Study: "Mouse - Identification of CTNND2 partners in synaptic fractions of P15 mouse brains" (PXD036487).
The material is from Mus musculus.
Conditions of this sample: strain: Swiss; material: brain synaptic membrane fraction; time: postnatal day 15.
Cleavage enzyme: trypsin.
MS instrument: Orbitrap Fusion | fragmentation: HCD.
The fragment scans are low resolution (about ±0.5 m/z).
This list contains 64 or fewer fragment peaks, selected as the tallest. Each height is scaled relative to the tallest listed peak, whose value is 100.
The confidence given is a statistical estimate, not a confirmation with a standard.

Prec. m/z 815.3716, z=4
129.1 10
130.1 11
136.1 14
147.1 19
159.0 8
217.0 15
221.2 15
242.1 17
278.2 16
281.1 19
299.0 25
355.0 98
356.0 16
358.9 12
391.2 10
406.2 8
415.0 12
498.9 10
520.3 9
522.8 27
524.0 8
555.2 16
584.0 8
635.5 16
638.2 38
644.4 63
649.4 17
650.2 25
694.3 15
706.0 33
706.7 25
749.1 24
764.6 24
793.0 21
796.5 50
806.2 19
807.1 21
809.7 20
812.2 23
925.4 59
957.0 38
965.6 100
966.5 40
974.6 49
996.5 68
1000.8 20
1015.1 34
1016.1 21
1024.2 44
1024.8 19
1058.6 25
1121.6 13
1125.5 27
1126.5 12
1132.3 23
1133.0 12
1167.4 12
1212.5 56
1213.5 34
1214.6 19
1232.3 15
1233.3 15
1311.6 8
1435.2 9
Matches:
- ASTPYN(deam)HHGSRDSGPPPSTVSEAEFEEIMK | 60%
- ASTPYNHHGSR(cit)DSGPPPSTVSEAEFEEIMK | 20%
- something unlisted | 20%
Localization is not certain.
Precursor neutral mass: 3257.457 Da
Assigned peaks for the first candidate:
y1	147.1
y2	278.2
y3	391.2
y5	649.4
y6	796.5
y7	925.4
y8	996.5
y8(2+)	498.9
y9	1125.5
y10	1212.5
y11	1311.6
y27(3+)	1000.8
b2	159.0
b15(3+)	522.8
b16(3+)	555.2
b19(2+)	974.6
b19(3+)	650.2
b20(2+)	1024.2
b22(2+)	1132.3
b24(2+)	1232.3
b27(3+)	957.0
y1-18	129.1
y1-17	130.1
b3-18	242.1
b19-18(2+)	965.6
b20-18(2+)	1015.1
b21-18(2+)	1058.6
y4 or b5	520.3
immonium Y	136.1
y9 iso1	1126.5
y10 iso1	1213.5